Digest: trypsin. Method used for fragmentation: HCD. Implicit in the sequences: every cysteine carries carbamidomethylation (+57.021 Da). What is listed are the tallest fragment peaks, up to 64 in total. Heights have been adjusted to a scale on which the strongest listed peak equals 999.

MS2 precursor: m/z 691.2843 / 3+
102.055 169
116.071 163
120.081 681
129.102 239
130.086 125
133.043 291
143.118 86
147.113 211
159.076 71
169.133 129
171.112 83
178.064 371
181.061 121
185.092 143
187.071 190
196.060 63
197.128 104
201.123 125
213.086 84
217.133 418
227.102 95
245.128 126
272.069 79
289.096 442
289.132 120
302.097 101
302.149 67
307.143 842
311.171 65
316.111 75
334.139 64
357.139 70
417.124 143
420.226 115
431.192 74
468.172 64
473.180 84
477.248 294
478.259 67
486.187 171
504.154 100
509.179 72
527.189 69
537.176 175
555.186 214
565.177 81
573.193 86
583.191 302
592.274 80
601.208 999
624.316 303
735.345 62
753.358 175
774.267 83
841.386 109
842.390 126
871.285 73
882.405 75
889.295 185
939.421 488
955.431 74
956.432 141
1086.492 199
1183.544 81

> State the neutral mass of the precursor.
Using (m/z − 1.00728) × 3, the mass is 2070.831 Da.

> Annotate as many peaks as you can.
internal PSN(+0.98)GED (601.208), y2 (307.143), F immonium (120.081), y8 (939.421), b2 (289.096), internal PF-CO (217.133), y5 (624.316), y4 (477.248), a1 (133.043), y1-H2O (129.102), y1 (147.113), y9 (1086.492), internal GE (187.071), b8 (889.295), y6 (753.358), E immonium (102.055), internal N(+0.98)GED (417.124), internal PS (185.092), internal PF (245.128), y1-NH3 (130.086), y2-H2O (289.132), y3 (420.226), internal N(+0.98)GE (302.097), internal GI-CO (143.118), b4 (473.180), internal DP (213.086), internal GI (171.112), b7 (774.267), y10 (1183.544), y10^2 (592.274), b2-NH3 (272.069), y7 (882.405), internal GEE (316.111), internal PFGE (431.192), b8-H2O (871.285), internal GE-CO (159.076), internal PSN(+0.98)G (357.139), internal PFG (302.149), internal FGE (334.139), y6-H2O (735.345)

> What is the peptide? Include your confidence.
{"CQPSN(+0.98)GEDPFGEEFGICK": "99%"}

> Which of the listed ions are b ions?
b2, b4, b7 and b8.

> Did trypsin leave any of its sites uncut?
None present.

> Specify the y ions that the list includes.
y1, y2, y3, y4, y5, y6, y7, y8, y9 and y10.

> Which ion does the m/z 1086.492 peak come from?
m/z 1086.492: y9, the last 9 residues (FGEEFGICK), charge 1+.